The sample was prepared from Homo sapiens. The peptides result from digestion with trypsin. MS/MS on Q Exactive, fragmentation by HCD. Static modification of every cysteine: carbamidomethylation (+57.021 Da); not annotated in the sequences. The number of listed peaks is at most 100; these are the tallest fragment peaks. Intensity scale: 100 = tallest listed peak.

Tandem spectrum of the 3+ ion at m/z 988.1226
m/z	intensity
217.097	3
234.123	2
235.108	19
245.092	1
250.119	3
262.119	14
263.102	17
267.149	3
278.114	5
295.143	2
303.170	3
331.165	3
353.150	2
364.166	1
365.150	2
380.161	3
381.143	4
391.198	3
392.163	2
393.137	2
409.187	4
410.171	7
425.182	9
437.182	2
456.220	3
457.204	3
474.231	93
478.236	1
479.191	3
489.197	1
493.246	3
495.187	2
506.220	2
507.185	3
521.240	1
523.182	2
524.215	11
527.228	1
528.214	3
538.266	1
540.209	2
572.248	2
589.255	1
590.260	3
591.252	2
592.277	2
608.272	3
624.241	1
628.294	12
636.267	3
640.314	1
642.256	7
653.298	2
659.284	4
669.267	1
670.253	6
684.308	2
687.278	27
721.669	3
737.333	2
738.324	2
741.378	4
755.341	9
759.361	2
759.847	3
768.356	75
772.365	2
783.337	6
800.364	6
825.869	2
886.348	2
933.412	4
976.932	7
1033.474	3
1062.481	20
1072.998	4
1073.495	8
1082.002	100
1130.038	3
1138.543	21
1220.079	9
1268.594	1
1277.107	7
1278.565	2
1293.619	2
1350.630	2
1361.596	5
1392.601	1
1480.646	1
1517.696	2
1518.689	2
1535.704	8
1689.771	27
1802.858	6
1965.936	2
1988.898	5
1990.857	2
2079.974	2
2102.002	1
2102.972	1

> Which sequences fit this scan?
DFFNYLPLSSQDPAPVRECHDPSDR, firm, 99%

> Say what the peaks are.
y19 2+ = 1082.002, y4 = 474.231, y13 2+ = 768.356, b5 = 687.278, y20 2+ = 1138.543, a2 = 235.108, b2 = 263.102, int. FN = 262.119, int. PLSSQD = 628.294, b4 = 524.215, y21 2+ = 1220.079, int. FNY = 425.182, y19-NH3 2+ = 1073.495, y13 = 1535.704, b3 = 410.171, y17 2+ = 976.932, b6-NH3 = 783.337, b6 = 800.364, b5-NH3 = 670.253, int. NY = 278.114, y19-H2O 2+ = 1072.998, y16 2+ = 933.412, a5 = 659.284, int. FFN = 409.187, int. NYL = 391.198, int. NY-CO = 250.119, y4-H2O = 456.220, b4-NH3 = 507.185, y20-NH3 2+ = 1130.038, y13-NH3 2+ = 759.847, y18 2+ = 1033.474, y4-NH3 = 457.204, int. FF-CO = 267.149, y11 2+ = 684.308, int. FFNY = 572.248, y23 2+ = 1350.630, y13-NH3 = 1518.689, a6 = 772.365, int. FF = 295.143, b3-H2O = 392.163, int. FN-CO = 234.123, int. HDPS = 437.182, y14 2+ = 825.869, y13-H2O = 1517.696, y7 = 886.348, y5 = 589.255, int. FNYL = 538.266, b5-H2O = 669.267, b2-H2O = 245.092